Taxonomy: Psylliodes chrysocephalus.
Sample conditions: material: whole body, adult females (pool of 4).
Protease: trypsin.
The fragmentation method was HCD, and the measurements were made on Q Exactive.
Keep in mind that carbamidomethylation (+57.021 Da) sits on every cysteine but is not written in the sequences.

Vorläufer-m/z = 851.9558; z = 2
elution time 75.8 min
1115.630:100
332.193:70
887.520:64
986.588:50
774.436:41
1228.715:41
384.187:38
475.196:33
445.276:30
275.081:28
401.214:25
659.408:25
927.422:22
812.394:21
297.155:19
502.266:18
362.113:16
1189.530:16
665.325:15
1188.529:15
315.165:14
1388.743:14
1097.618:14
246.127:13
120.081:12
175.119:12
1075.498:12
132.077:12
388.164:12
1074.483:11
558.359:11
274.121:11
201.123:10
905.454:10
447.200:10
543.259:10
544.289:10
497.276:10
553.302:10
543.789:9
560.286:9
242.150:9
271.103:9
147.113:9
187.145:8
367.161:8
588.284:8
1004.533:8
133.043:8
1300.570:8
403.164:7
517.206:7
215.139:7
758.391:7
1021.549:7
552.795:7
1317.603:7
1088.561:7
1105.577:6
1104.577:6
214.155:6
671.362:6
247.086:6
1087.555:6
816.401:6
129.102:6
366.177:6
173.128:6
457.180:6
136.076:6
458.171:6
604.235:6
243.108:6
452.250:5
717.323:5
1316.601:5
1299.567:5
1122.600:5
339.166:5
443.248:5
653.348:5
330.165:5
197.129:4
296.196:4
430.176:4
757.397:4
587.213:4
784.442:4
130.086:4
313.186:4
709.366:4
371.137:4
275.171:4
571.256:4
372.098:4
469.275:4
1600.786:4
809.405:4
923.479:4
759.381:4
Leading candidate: LSNCIEVLDTLLGQK (confidence 0.99)
Modified residues: only the fixed ones
Intensity explained: 59%
Species: Psylliodes chrysocephalus
Observed mass: 1701.897 Da
Fragment ions: 1115.630 -> y10; 332.193 -> y3; 887.520 -> y8; 986.588 -> y9; 774.436 -> y7; 1228.715 -> y11; 475.196 -> b4; 445.276 -> y4; 275.081 -> int NC; 659.408 -> y6; 297.155 -> b3-H2O; 362.113 -> int SNC; 315.165 -> b3; 1388.743 -> y12; 1097.618 -> y10-H2O; 246.127 -> int CI-CO; 388.164 -> int NCI; 558.359 -> y5; 274.121 -> int CI; 201.123 -> b2; 447.200 -> a4; 560.286 -> a5; 147.113 -> y1; 187.145 -> int TL-CO; 588.284 -> b5; 133.043 -> imm C(cam); 403.164 -> int CIE; 517.206 -> int NCIE; 215.139 -> int TL; 247.086 -> int NC-CO; 129.102 -> y1-H2O; 173.128 -> a2; 458.171 -> b4-NH3; 717.323 -> b6; 443.248 -> int LDTL; 330.165 -> int LDT; 197.129 -> int TL-H2O; 130.086 -> y1-NH3; 275.171 -> y2; 571.256 -> b5-NH3